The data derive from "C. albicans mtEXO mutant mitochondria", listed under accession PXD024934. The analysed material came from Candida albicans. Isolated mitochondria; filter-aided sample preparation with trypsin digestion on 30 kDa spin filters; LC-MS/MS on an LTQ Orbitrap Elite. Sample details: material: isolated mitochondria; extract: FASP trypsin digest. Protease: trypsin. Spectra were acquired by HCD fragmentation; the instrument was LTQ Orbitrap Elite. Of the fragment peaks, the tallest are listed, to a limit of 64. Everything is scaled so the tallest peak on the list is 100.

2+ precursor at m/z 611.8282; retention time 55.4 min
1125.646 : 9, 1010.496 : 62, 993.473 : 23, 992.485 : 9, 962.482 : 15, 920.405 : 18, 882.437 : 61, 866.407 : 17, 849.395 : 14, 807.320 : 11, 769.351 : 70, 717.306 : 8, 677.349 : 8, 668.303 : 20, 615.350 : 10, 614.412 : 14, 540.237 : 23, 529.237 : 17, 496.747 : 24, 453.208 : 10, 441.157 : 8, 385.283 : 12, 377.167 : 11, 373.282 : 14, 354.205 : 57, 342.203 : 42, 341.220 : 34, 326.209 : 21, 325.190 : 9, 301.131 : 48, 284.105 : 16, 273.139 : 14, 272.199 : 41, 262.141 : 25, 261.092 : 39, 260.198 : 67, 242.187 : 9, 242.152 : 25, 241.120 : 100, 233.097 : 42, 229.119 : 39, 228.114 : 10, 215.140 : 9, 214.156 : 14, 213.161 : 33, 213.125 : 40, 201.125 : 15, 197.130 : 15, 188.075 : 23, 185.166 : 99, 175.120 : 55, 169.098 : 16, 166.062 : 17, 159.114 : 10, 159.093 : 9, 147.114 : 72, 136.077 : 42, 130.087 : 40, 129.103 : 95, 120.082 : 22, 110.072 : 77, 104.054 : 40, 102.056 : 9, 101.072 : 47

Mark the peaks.
m/z 101.072: Q immonium
m/z 136.077: Y immonium
m/z 175.120: y1
m/z 185.166: a2
m/z 213.161: b2
m/z 341.220: b3
m/z 453.208: y3
m/z 496.747: y8-H2O 2+
m/z 668.303: y5
m/z 769.351: y6
m/z 882.437: y7
m/z 992.485: y8-H2O
m/z 993.473: y8-NH3
m/z 1010.496: y8

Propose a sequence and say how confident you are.
  VIQLTQSYDR (confidence 99%)